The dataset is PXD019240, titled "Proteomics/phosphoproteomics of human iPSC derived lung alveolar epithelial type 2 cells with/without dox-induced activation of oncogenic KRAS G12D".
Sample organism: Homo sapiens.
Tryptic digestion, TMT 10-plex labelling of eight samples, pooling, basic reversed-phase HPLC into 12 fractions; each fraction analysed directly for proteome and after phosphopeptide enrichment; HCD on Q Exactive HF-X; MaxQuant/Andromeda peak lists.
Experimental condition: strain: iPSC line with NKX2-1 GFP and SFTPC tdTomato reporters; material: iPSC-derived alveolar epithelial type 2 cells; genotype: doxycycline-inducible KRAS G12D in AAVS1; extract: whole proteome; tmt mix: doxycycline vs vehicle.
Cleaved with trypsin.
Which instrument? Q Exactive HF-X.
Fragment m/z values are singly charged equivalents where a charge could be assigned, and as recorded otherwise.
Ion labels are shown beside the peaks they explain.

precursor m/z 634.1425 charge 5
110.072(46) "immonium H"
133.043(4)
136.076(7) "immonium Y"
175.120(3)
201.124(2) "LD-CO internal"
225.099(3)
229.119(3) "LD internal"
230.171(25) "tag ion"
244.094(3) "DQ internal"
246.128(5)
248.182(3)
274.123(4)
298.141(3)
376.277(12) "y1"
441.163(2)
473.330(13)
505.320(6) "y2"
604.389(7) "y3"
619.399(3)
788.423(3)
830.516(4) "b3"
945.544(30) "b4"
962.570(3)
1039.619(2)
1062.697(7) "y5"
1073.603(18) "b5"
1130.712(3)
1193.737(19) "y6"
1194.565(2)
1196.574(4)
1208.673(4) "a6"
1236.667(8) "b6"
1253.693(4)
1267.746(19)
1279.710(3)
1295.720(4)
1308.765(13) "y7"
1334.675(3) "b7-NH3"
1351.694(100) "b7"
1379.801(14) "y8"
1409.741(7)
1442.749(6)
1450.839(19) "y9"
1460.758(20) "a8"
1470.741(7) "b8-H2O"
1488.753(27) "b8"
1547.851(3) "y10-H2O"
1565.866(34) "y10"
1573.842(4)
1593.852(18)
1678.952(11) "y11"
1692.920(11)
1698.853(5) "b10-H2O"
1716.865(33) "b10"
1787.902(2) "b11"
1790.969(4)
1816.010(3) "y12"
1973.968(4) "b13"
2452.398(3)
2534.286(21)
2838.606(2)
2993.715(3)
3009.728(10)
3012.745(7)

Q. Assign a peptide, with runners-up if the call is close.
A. [TMT6plex]-NK[TMT6plex]EDQYDHLDAADMTK[TMT6plex]VEK[TMT6plex] (prob. 99%)

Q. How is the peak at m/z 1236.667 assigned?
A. The annotation at m/z 1236.667 is b6, which stands for the first 6 residues (NKEDQY), charge 1+.